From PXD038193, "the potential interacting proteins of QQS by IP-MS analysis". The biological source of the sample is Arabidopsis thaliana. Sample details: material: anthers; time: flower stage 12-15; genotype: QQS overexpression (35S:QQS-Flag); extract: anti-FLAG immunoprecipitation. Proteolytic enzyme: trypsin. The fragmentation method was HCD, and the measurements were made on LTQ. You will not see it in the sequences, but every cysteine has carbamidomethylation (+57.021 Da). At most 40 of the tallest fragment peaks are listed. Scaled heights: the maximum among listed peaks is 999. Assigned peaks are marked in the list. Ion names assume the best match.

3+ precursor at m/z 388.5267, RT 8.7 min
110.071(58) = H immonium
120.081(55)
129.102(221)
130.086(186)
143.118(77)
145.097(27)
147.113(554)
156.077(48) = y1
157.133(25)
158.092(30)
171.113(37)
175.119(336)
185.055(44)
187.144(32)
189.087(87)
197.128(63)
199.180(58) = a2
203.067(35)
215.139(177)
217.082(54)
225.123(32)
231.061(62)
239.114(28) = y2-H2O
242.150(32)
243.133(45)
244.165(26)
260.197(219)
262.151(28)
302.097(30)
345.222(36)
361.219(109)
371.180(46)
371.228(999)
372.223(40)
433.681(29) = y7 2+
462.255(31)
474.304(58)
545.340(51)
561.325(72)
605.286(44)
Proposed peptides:
- LIAPNHTCTH 45%
- something unlisted 55%
Precursor neutral mass: 1162.558 Da